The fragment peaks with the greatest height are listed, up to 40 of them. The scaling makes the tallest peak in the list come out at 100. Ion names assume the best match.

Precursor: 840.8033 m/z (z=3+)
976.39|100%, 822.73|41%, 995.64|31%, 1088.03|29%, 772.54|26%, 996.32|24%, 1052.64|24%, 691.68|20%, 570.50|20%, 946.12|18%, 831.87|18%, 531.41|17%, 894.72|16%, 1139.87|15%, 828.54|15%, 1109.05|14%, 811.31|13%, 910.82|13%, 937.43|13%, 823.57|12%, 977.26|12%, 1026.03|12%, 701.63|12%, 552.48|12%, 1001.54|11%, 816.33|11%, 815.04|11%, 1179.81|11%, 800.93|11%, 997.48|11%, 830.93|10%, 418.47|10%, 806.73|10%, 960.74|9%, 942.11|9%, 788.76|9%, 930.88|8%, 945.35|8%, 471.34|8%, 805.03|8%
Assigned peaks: y4 at 418.47, y5 at 531.41, y7 at 701.63, y8 at 772.54, y14(2+) at 691.68, y19(2+) at 976.39, y20(2+) at 1026.03, b6 at 471.34, b7 at 570.50, b12 at 1139.87, b19(2+) at 910.82, b20(2+) at 946.12, b21(2+) at 995.64, b23(2+) at 1088.03, y12-H2O at 1179.81, b7-H2O at 552.48, b20-H2O(2+) at 937.43
Proposed peptides: {"AGATAVVPETLEPSLQLAAAVLAEAK": 0.90}
Mods: none | Theoretical neutral mass: 2519.3847 Da | Mass error: +1.3 ppm | Matched intensity: 54% | Protein match: RCK N-terminal domain-containing protein (SELMODRAFT_127003, D8SX49) | Position in protein: 532-557 | Taxon: Selaginella moellendorffii | Stretches of unproven order: A1-V6, P8-E12, P13-A18, E24-K26

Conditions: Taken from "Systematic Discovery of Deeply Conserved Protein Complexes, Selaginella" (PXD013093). Biological source: Selaginella moellendorffii. Sample conditions: run type: fraction series; material: green tissue; extract: native protein extract, size exclusion chromatography; fraction: SEC fraction 06. Protease for the digest: trypsin. The mass spectrometer was Orbitrap Fusion Lumos. Low-resolution MS/MS; allow 0.5 m/z on fragment masses.